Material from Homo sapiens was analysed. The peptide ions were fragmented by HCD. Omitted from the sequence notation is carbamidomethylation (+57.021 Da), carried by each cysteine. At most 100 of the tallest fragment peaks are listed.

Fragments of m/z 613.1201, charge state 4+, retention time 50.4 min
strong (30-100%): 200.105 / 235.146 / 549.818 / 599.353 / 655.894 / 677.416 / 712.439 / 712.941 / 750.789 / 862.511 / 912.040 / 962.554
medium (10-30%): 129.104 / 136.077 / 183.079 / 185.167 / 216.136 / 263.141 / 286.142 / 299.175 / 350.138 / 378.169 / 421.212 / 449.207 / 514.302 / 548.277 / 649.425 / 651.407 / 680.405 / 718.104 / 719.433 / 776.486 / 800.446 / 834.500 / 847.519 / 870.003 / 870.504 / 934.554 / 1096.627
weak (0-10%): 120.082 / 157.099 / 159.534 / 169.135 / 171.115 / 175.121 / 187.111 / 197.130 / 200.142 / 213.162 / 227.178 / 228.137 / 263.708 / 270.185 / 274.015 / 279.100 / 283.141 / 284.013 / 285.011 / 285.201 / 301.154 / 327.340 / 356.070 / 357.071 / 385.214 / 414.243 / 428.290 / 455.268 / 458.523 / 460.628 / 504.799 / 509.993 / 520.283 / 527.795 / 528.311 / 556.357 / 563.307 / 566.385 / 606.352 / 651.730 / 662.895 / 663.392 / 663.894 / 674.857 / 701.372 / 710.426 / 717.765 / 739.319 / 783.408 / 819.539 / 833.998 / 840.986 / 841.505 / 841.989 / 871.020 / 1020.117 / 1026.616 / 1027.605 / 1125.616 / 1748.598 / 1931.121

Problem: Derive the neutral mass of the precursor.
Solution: In daltons, 2448.451, from (m/z − 1.00728) × 4.

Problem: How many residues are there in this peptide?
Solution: 24 residues long.

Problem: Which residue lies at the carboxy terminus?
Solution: Arginine (R)

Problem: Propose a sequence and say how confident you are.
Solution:
#1 AQVLSKVGGSVLLVAARPPGFQVR (prob. 99%)

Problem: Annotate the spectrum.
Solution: 599.353 [y11^2] | 655.894 [y12^2] | 862.511 [y17^2] | 549.818 [y10^2] | 200.105 [b2] | 912.040 [y18^2] | 712.941 [y13^2 M+1] | 750.789 [y22^3] | 712.439 [y13^2] | 514.302 [y9^2] | 800.446 [y7] | 183.079 [b2-NH3] | 299.175 [b3] | 718.104 [y21^3 M+1] | 717.765 [y21^3] | 833.998 [y16^2] | 175.121 [y1] | 1026.616 [b11] | 301.154 [int VGGS] | 504.799 [b11-H2O^2] | 428.290 [int VLSK] | 455.268 [b10-H2O^2] | 120.082 [imm F]

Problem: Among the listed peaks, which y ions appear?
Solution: y1, y7, y9, y10, y11, y12, y13, y16, y17, y18, y21 and y22.

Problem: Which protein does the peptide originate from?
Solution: SLAM family member 8 (SLAMF8, Q9P0V8), residues 23 to 46.